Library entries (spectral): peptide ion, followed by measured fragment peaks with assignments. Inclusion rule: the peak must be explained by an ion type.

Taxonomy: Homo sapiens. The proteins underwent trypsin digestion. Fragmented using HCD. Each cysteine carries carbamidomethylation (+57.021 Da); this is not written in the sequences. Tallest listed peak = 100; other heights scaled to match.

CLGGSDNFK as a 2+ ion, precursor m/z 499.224
```
84.082, 24% <K-17 immonium>
86.097, 32% <L/I immonium>
87.056, 4% <N immonium>
88.040, 3% <D immonium>
120.081, 14% <F immonium>
129.103, 19% <y1-18>
130.087, 9% <y1-17>
133.043, 23% <a1>
143.118, 3% <internal-LG-28>
147.113, 15% <y1>
171.114, 9% <internal-LG>
246.128, 100% <a2>
274.123, 8% <b2>
294.183, 6% <y2>
331.144, 4% <b3>
391.200, 3% <y3-17>
408.225, 7% <y3>
490.222, 3% <precursor-18(2+)>
610.285, 3% <y5>
667.306, 4% <y6>
706.316, 3% <y7-18>
724.328, 45% <y7>
837.409, 4% <y8>
```
Match probability: 99%

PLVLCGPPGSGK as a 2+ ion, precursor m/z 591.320
```
84.082, 13% <K-17 immonium>
86.097, 43% <L/I immonium>
127.087, 9% <internal-GP-28>
129.103, 18% <y1-18>
130.087, 5% <y1-17>
147.113, 10% <y1>
155.082, 11% <internal-GP>
183.150, 71% <a2>
185.165, 8% <internal-LV-28>
204.135, 5% <y2>
211.145, 100% <b2>
213.160, 7% <internal-LV>
252.135, 4% <internal-GPP>
310.213, 45% <b3>
395.303, 4% <a4>
423.298, 5% <b4>
445.245, 9% <y5>
542.295, 30% <y6>
581.305, 4% <y7-18>
599.316, 35% <y7>
742.323, 5% <y8-17>
759.346, 39% <y8>
872.432, 42% <y9>
971.500, 32% <y10>
1084.588, 6% <y11>
```
Match probability: 99%

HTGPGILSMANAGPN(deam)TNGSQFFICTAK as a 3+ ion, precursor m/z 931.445
```
213.087, 9% <internal-PN(deam)>
218.151, 17% <y2>
239.115, 19% <b2>
314.137, 12% <internal-PN(deam)T>
319.198, 24% <y3>
373.204, 11% <b8-18(2+)>
438.724, 9% <b9-18(2+)>
479.229, 81% <y4>
545.281, 22% <b6-18>
563.295, 32% <b6>
566.784, 8% <b12-18(2+)>
575.787, 14% <b12(2+)>
592.314, 39% <y5>
658.367, 15% <b7-18>
676.380, 34% <b7>
739.385, 43% <y6>
745.401, 26% <b8-18>
763.413, 22% <b8>
784.369, 24% <y14-18(2+)>
784.858, 24% <y14-17(2+)>
793.371, 100% <y14(2+)>
812.878, 9% <y15-18(2+)>
813.375, 12% <y15-17(2+)>
821.881, 25% <y15(2+)>
876.443, 17% <b9-18>
886.450, 41% <y7>
894.450, 25% <b9>
947.484, 11% <b10-18>
965.488, 40% <b10>
997.478, 12% <y8-17>
1014.512, 21% <y8>
1079.536, 36% <b11>
1101.538, 24% <y9>
1132.557, 15% <b12-18>
1150.573, 56% <b12>
1158.564, 47% <y10>
1189.579, 16% <b13-18>
1190.574, 26% <b13-17>
1191.563, 13% <y23-18(2+)>
1207.590, 76% <b13>
1255.573, 8% <y11-17>
1272.609, 50% <y11>
1373.651, 17% <y12>
1374.655, 19% <y12 isotope>
1488.686, 20% <y13>
1568.709, 10% <y14-17>
1585.736, 25% <y14>
1642.765, 18% <y15>
```
Match probability: 85%
Competing matches: HTGPGILSMANAGPNTN(deam)GSQFFICTAK (10%)

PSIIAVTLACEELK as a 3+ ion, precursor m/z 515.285
```
129.103, 24% <y1-18>
130.087, 19% <y1-17>
133.043, 9% <C(cam) immonium>
147.113, 27% <y1>
157.134, 21% <internal-IA-28>
167.082, 13% <b2-18>
173.129, 9% <internal-SI-28>
183.113, 6% <internal-SI-18>
185.093, 16% <b2>
185.129, 14% <internal-IA>
187.145, 47% <internal-TL-28>
197.129, 5% <internal-TL-18>
199.181, 8% <internal-II-28>
201.123, 13% <internal-SI>
215.140, 18% <internal-TL>
227.176, 6% <internal-II>
232.076, 14% <internal-AC>
259.094, 8% <internal-EE>
260.198, 24% <y2>
280.167, 28% <b3-18>
290.082, 14% <internal-CE>
298.177, 30% <b3>
361.118, 9% <internal-ACE>
371.232, 13% <y3-18>
383.265, 11% <a4>
389.241, 12% <y3>
411.260, 26% <b4>
419.124, 25% <internal-CEE>
454.306, 16% <a5>
464.288, 25% <b5-18>
482.300, 44% <b5>
490.164, 15% <internal-ACEE>
518.285, 15% <y4>
532.206, 6% <internal-CEEL>
553.376, 7% <a6>
563.356, 7% <b6-18>
581.368, 21% <b6>
664.407, 25% <b7-18>
678.314, 54% <y5>
749.352, 100% <y6>
862.437, 34% <y7>
963.478, 20% <y8>
```
Match probability: 99%

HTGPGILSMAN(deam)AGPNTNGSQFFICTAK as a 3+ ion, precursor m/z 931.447
```
212.104, 22% <internal-PN>
216.099, 11% <internal-NT>
218.150, 18% <y2>
239.115, 21% <b2>
269.126, 12% <internal-GPN>
295.143, 10% <internal-FF>
313.151, 16% <internal-PNT>
319.199, 24% <y3>
370.172, 11% <internal-GPNT>
373.204, 10% <b8-18(2+)>
479.229, 100% <y4>
535.303, 11% <a6>
545.285, 19% <b6-18>
563.296, 36% <b6>
592.315, 48% <y5>
658.375, 16% <b7-18>
676.379, 36% <b7>
739.385, 55% <y6>
745.404, 25% <b8-18>
763.413, 25% <b8>
783.876, 17% <y14-18(2+)>
784.368, 32% <y14-17(2+)>
792.882, 23% <y14(2+)>
812.384, 14% <y15-18(2+)>
812.880, 23% <y15-17(2+)>
821.390, 17% <y15(2+)>
876.441, 19% <b9-18>
886.453, 60% <y7>
894.452, 37% <b9>
947.479, 16% <b10-18>
965.490, 61% <b10>
997.489, 14% <y8-17>
1014.510, 28% <y8>
1080.518, 39% <b11>
1101.543, 27% <y9>
1123.562, 13% <a12>
1133.544, 25% <b12-18>
1151.555, 99% <b12>
1158.564, 69% <y10>
1190.570, 23% <b13-18>
1208.576, 66% <b13>
1255.590, 12% <y11-17>
1272.609, 50% <y11>
1373.656, 26% <y12>
1419.670, 11% <b15>
1487.695, 10% <y13>
1584.754, 13% <y14>
1624.749, 10% <y15-17>
1641.778, 15% <y15>
```
Match probability: 99%